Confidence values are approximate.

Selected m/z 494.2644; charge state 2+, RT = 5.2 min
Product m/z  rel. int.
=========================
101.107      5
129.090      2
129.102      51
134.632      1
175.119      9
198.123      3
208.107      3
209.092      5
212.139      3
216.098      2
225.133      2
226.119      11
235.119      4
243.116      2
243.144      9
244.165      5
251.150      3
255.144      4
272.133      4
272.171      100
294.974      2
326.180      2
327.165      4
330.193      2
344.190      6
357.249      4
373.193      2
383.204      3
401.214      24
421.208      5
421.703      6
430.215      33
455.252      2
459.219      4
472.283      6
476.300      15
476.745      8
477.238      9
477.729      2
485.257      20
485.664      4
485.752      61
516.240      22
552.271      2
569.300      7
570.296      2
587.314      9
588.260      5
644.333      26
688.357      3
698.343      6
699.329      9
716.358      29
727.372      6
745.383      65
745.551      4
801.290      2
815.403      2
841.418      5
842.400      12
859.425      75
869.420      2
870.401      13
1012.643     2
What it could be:
1) KNTKDEPR [secure, 99%]
Modifications: none | Chemical formula: C40H70N14O15 | Intensity explained: 78% | Bonds covered: 7 of 7 | Organism: Akkermansia muciniphila
Explained peaks: 175.119 y1, 272.171 y2, 401.214 y3, 516.240 y4, 644.333 y5, 745.383 y6, 373.193 y6 2+, 859.425 y7, 430.215 y7 2+, 243.144 b2, 344.190 b3, 472.283 b4, 587.314 b5, 716.358 b6, 255.144 y2-NH3, 383.204 y3-H2O, 727.372 y6-H2O, 841.418 y7-H2O, 842.400 y7-NH3, 421.208 y7-H2O 2+, 421.703 y7-NH3 2+, 225.133 b2-H2O, 226.119 b2-NH3, 326.180 b3-H2O, 327.165 b3-NH3, 569.300 b5-H2O, 698.343 b6-H2O, 699.329 b6-NH3, 101.107 a1, 688.357 a6, 485.257 parent-H2O 2+, 485.752 parent-NH3 2+, 216.098 int NT, 459.219 int NTKD

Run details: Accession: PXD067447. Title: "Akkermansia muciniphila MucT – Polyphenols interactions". Taxon: Akkermansia muciniphila ATCC BAA-835. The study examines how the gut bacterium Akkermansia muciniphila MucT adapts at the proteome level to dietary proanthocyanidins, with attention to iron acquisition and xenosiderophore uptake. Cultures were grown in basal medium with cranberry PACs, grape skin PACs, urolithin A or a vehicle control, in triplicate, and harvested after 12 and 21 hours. Recorded for this sample: strain: MucT (ATCC BAA-835); material: cells; medium: basal medium; treatment: vehicle control; time: 12 h. Digestion enzyme: trypsin. The instrument in this experiment was Orbitrap Exploris 480; ions were fragmented by HCD.